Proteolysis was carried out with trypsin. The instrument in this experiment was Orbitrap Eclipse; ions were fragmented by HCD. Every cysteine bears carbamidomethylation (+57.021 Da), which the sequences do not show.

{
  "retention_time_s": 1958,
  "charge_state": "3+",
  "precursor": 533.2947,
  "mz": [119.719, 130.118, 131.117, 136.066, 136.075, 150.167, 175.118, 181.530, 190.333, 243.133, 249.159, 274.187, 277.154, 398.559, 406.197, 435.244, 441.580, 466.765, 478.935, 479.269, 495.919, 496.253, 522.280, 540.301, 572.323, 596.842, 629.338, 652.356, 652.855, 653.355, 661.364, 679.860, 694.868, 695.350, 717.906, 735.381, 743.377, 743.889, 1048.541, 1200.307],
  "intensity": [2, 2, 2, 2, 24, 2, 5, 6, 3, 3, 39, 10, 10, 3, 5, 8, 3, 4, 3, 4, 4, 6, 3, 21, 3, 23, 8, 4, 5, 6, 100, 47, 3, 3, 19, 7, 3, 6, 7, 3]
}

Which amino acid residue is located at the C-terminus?
Arginine [R].

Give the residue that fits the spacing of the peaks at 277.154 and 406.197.
Observed 129.043, residue mass 129.043, matched to glutamate (E).

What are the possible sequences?
YIEIFKSSRAEVR (very strong, 99%)

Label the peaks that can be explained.
y1+ = 175.12 | y2+ = 274.19 | y8++ = 466.77 | y9++ = 540.30 | y10++ = 596.84 | y11++ = 661.36 | y12++ = 717.91 | b2+ = 277.15 | b3+ = 406.20 | y11-H2O++ = 652.36 | y11-NH3++ = 652.86 | a2+ = 249.16 | int IE = 243.13 | Y immonium = 136.08 | y11-NH3++ 13C = 653.36

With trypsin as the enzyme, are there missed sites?
Total missed: 2 (after K6 and R9).

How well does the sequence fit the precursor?
By calculation the m/z is 533.2947, which means an error of -0.1 ppm.